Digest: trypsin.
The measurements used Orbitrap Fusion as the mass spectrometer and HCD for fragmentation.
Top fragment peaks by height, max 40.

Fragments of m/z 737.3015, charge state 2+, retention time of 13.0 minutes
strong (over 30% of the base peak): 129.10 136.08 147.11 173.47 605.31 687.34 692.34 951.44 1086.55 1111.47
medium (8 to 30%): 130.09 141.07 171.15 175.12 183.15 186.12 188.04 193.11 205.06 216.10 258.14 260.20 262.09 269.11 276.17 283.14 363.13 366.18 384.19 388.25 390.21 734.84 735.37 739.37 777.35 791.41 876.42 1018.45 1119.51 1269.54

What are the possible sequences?
GM[Oxidation]GTC[Carbamidomethyl]C[Carbamidomethyl]VSGC[Carbamidomethyl]GAIK
Reliability: 0.99

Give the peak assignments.
147.11 y1+
260.20 y2+
388.25 y4+
605.31 y6+
692.34 y7+
791.41 y8+
951.44 y9+
1111.47 y10+
1269.54 y12+
205.06 b2+
262.09 b3+
363.13 b4+
129.10 y1-H2O+
130.09 y1-NH3+
141.07 b2-CH4SO+

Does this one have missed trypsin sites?
No.

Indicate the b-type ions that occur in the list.
b2, b3 and b4.

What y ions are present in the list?
y1, y2, y4, y6, y7, y8, y9, y10 and y12.

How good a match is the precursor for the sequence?
Error in ppm: +0.3 (calculated m/z 737.3013).